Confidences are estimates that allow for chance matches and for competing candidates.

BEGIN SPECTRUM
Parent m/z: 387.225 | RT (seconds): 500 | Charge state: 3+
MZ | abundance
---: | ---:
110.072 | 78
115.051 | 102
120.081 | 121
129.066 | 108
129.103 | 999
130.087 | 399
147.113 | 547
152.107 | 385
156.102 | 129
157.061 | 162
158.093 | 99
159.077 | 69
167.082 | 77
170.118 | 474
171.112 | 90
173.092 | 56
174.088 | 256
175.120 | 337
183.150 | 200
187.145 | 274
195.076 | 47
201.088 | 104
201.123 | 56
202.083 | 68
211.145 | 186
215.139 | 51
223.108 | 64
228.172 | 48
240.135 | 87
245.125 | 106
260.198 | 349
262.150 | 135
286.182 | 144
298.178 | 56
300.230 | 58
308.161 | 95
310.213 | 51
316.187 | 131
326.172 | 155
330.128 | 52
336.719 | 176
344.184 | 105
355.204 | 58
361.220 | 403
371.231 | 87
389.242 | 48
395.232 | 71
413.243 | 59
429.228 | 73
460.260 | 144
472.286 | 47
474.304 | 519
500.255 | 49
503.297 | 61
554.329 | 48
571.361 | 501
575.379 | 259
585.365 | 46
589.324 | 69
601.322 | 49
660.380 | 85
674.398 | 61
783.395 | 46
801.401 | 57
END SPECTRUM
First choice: VKEK[+86.0368]EAELK [good]
Elemental formula: C51H90N12O18 | Theoretical neutral mass: 1158.6496 Da | Explained intensity: 27% | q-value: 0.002
Peak labels: [(147.113, "y1"), (260.198, "y2"), (389.242, "y3"), (589.324, "y5"), (228.172, "b2"), (129.103, "y1-H2O"), (130.087, "y1-NH3"), (371.231, "y3-H2O"), (211.145, "b2-NH3"), (554.329, "b4-NH3")]

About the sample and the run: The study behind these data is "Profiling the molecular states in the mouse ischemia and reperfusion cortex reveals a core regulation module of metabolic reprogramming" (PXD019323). The sample was taken from Mus musculus. Proteins were proteolysed with trypsin. Fragmentation was carried out by HCD, with Q Exactive Plus as the instrument.